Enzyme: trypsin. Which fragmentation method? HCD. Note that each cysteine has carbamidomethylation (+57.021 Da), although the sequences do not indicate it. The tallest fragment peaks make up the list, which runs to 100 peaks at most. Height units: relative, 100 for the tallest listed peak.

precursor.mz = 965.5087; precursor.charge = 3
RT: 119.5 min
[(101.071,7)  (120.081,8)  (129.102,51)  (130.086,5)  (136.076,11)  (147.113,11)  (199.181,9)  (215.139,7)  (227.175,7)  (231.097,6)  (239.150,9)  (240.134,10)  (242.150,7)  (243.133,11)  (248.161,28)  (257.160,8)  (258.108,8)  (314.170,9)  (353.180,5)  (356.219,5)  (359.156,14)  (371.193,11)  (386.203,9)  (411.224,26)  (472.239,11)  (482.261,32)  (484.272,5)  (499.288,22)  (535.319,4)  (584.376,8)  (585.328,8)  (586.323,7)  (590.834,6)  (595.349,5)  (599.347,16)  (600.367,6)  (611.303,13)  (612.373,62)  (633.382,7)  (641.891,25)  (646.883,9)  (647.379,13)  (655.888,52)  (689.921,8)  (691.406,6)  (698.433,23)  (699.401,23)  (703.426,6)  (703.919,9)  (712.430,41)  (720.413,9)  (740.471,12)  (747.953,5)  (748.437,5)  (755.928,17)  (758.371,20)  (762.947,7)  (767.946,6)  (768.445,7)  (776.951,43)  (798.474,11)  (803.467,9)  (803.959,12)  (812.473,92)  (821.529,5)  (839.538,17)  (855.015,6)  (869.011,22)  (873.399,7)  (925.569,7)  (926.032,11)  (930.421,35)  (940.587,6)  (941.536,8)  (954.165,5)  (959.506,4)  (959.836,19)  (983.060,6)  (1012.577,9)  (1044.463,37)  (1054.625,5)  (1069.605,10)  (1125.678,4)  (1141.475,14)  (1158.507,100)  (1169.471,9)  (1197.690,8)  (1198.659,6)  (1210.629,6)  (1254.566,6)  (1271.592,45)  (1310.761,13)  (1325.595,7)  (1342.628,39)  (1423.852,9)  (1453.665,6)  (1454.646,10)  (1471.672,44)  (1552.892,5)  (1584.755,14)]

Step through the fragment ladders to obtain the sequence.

A neutral mass of 2893.504 Da follows from the precursor at m/z 965.5087 with charge 3+.

y ladder, read from the C-terminal end, beginning with water plus a proton (19.018):
y1 147.113: +128.095 = K
y2 248.161: +101.048 = T
y3 411.224: +163.063 = Y
y4 482.261: +71.037 = A
y5 611.303: +129.042 = E
y6 758.371: +147.068 = F
y7 873.399: +115.028 = D
y8 930.421: +57.022 = G
y9 1044.463: +114.042 = N
y10 1158.507: +114.044 = N
y11 1271.592: +113.085 = L/I
y12 1342.628: +71.036 = A
y13 1471.672: +129.044 = E
y14 1584.755: +113.083 = L/I
Between the last y ion and the whole peptide (MH+): 1309.76 = a gap, not read here

We read the b series from the N-terminus, starting from a proton (1.007):
b2 257.160: +256.153 = a mass that would fit K + Q
b3 386.203: +129.043 = E
b4 499.288: +113.085 = L/I
b5 612.373: +113.085 = L/I
b6 740.471: +128.098 = K
b7 839.538: +99.067 = V
b8 940.587: +101.049 = T
b10 1197.690: +257.103 = a mass that would fit A + W, or C(+57.02) + P, or E + Q
b11 1310.761: +113.071 = L/I
b12 1423.852: +113.091 = L/I
b13 1552.892: +129.040 = E

These steps get as far as <gap 256.153>ELLKVT<gap 257.103>LLEALNNGDFEAYTK, leaving the gaps open. Any L could be I.

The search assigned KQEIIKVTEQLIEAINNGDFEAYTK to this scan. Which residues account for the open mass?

Gap 256.153 -> KQ (256.154)
Gap 257.103 -> EQ (257.101)
The peptide's calculated mass is 2893.507 Da.

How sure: 99%
Ions assigned: 101.071 Q immonium | 120.081 b2-H2O++ | 129.102 y1-H2O | 130.086 y1-NH3 | 136.076 Y immonium | 147.113 y1 | 199.181 int II-CO | 215.139 int EI-CO | 227.175 int II | 231.097 int TE | 239.150 b2-H2O | 240.134 b2-NH3 | 242.150 int QL | 243.133 int EI | 248.161 y2 | 257.160 b2 | 258.108 int QE | 314.170 int IEA | 353.180 int QEI-H2O | 356.219 int EII | 359.156 int TEQ | 371.193 int QEI | 386.203 b3 | 411.224 y3 | 472.239 int TEQL | 482.261 y4 | 499.288 b4 | 535.319 b9++ | 584.376 a5 | 590.834 b10-NH3++ | 595.349 b5-NH3 | 599.347 b10++ | 611.303 y5 | 612.373 b5 | 646.883 b11-H2O++ | 647.379 b11-NH3++ | 655.888 b11++ | 703.426 b12-H2O++ | 703.919 b12-NH3++ | 712.430 b12++ | 740.471 b6 | 758.371 y6 | 767.946 b13-H2O++ | 768.445 b13-H2O++ isotope | 776.951 b13++ | 803.467 b14-H2O++ | 803.959 b14-NH3++ | 812.473 b14++ | 821.529 b7-H2O | 839.538 b7 | 869.011 b15++ | 873.399 y7 | 926.032 b16++ | 930.421 y8 | 940.587 b8 | 959.506 precursor-H2O+++ | 959.836 precursor-NH3+++ | 983.060 b17++ | 1044.463 y9 | 1141.475 y10-NH3 | 1158.507 y10 | 1197.690 b10 | 1254.566 y11-NH3 | 1271.592 y11 | 1310.761 b11 | 1325.595 y12-NH3 | 1342.628 y12 | 1423.852 b12 | 1453.665 y13-H2O | 1454.646 y13-NH3 | 1471.672 y13 | 1552.892 b13 | 1584.755 y14